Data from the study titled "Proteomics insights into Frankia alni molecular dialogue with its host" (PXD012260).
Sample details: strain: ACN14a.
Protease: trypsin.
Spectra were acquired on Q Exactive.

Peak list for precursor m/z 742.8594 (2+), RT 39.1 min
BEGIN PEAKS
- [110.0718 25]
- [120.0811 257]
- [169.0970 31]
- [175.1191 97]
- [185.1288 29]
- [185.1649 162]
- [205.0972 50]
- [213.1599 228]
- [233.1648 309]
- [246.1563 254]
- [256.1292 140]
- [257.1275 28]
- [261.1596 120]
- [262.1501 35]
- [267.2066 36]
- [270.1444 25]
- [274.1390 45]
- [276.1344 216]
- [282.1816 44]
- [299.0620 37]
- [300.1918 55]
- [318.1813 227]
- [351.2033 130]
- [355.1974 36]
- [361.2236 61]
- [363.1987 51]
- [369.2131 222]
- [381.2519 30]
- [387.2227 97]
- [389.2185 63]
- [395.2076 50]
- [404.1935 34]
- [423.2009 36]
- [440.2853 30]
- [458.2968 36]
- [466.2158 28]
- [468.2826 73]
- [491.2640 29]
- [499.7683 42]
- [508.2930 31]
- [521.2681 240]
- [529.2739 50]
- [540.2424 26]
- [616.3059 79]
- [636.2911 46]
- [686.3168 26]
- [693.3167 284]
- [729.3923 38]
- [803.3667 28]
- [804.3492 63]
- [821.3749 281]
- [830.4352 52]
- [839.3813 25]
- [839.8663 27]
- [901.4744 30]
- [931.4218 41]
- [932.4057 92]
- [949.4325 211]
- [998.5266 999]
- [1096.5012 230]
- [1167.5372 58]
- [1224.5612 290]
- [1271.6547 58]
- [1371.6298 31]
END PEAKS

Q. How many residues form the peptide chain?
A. Peptide length = 14 residues.

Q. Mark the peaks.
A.
imm F: 120.0811
y1+: 175.1191
internal-FG: 205.0972
a2+: 233.1648
b2+: 261.1596
y2+: 262.1501
internal-FQ: 276.1344
b3+: 318.1813
a4+: 361.2236
y3+: 363.1987
b4+: 389.2185
internal-FQQ: 404.1935
internal-FGAF: 423.2009
y9-H2O++: 466.2158
y5+: 521.2681
y10-NH3++: 540.2424
y6+: 636.2911
y13++: 686.3168
y7+: 693.3167
y8-H2O+: 803.3667
y8-NH3+: 804.3492
y8+: 821.3749
y9-H2O+: 931.4218
y9-NH3+: 932.4057
y9+: 949.4325
y10+: 1096.5012
y11+: 1167.5372
y12+: 1224.5612
y13+: 1371.6298

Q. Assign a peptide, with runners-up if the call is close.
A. IFGAFQQGDGTTSR
Match confidence: 0.99
Apparently also in the isolation window: LVSSVPATISPADAR [z=2] - b2+ 213.1599, y2+ 246.1563, b3+ 300.1918, b4+ 387.2227, y5+ 529.2739, y6+ 616.3059, y7+ 729.3923, y8+ 830.4352, y9+ 901.4744, y10+ 998.5266, y13+ 1271.6547